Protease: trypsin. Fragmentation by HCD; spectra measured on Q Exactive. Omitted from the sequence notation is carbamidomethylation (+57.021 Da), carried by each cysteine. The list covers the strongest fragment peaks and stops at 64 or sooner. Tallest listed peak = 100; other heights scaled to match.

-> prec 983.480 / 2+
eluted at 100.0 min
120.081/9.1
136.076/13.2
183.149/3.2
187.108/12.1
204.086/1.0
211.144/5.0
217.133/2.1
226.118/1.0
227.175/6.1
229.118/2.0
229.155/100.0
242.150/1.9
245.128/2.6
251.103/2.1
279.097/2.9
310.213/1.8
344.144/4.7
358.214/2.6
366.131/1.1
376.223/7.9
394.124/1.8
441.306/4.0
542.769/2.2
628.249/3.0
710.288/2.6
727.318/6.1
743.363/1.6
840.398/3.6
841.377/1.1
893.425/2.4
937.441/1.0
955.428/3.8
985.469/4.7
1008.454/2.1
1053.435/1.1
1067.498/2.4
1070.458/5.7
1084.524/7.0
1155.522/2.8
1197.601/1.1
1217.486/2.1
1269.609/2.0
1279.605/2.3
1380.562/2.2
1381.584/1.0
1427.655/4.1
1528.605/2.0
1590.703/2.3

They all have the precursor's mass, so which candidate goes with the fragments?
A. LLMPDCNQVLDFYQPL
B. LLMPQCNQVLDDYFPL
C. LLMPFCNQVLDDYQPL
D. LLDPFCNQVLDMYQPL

B

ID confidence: very high
Interpreted peaks: 229.155 y2 | 376.223 y3 | 227.175 b2 | 358.214 b3 | 743.363 b6 | 985.469 b8 | 1084.524 b9 | 1197.601 b10 | 1427.655 b12 | 1590.703 b13 | 211.144 y2-H2O | 1067.498 b9-NH3 | 217.133 internal-FP-CO | 226.118 internal-PQ | 229.118 internal-LD | 245.128 internal-FP | 251.103 internal-DY-CO | 279.097 internal-DY | 344.144 internal-LDD | 394.124 internal-DDY | 628.249 internal-PQCNQ | 727.318 internal-PQCNQV | 120.081 Imm-F | 136.076 Imm-Y